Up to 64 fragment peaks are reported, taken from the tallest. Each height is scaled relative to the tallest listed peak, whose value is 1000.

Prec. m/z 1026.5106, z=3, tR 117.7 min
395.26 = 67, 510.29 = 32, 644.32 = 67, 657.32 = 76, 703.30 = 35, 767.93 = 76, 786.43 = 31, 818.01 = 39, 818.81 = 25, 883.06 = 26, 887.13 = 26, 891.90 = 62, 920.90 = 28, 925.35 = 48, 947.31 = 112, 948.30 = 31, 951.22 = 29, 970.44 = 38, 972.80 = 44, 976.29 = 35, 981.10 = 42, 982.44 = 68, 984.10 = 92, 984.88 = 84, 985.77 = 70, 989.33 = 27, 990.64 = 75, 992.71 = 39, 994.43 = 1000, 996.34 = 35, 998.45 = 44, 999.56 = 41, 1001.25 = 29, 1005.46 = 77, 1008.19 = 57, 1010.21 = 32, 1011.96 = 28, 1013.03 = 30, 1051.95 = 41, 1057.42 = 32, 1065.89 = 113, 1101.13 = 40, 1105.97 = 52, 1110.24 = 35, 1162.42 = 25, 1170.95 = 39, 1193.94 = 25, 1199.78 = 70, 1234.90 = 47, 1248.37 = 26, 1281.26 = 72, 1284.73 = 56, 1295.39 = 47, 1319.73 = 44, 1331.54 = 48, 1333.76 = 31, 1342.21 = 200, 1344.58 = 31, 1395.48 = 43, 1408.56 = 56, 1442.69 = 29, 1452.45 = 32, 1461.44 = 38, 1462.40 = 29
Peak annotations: {"y8": 947.31, "y11 +GQY": 1295.39, "y12 +F": 1442.69, "y20 2+": 1331.54, "b11 2+": 891.90, "b13 2+ +GQ": 984.10, "b14 2+ +Y": 1065.89, "b16 2+ +PL": 1170.95, "b18 2+ +QV": 1284.73, "b19 2+ +N[+0.9840]": 1342.21, "y8 13C": 948.30}
Suggested sequence: [+229.1629]-EGK[+229.1629]PFC[+57.0215]NNETFGQYPLQVN[+0.9840]GYR (near certain, 99%)
Modified residues: a TMT 6/10/11-plex tag on the N-terminus, a TMT 6/10/11-plex tag on K3, carbamidomethylation on C6 and deamidation on N19 | Calculated mass: 3076.5119 Da | Mass error: -0.6 ppm | Intensity explained: 20% | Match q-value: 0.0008 | Protein match: Ubiquitin carboxyl-terminal hydrolase 28 (USP28, Q96RU2) | Protein's organism: Homo sapiens | Measured neutral mass: 3076.510 Da

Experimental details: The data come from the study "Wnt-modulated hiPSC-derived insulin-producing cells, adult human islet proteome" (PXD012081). The sample originates from Homo sapiens. Proteolysis: trypsin. MS2 spectra: CID, acquired on Orbitrap Fusion. The fragment scans are low resolution (about ±0.5 m/z).